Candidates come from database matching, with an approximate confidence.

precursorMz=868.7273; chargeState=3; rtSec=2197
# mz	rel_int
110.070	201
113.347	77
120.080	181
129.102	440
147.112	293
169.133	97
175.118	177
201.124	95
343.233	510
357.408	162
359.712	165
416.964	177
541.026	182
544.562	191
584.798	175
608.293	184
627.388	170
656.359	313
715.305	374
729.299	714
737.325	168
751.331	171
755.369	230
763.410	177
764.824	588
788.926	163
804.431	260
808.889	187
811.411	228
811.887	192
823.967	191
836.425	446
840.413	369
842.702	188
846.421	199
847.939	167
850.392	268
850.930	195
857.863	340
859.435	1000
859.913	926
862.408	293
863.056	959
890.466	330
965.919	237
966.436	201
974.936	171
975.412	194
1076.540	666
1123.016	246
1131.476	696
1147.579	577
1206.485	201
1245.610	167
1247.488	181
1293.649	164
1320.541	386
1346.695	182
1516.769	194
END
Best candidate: GTYRC(+57.02)FGSYNNHAWSFPSEPVK
Match probability: 0.90
Mods: carbamidomethylation on C5 | Calculated monoisotopic mass: 2603.1652 Da | Explained intensity: 43% | Observed mass: 2603.160 Da | Order not shown by the fragments: G1-N10, S15-F16, P17-E19, P20-V21
Peaks accounted for: 863.056: precursor-NH3^3, 729.299: b_12^2, 1131.476: b_19^2, 1076.540: y_9, 764.824: b_13^2, 1147.579: y_10, 343.233: y_3, 129.102: y_1-H2O, 1320.541: b_11, 857.863: b_14^2, 890.466: y_8, 656.359: y_6, 147.112: y_1, 965.919: b_16-H2O^2, 110.070: imm H, 1206.485: b_10, 120.080: imm F

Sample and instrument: Recorded for this sample: run type: standard. Fragmentation: HCD. Material: synthetic peptides.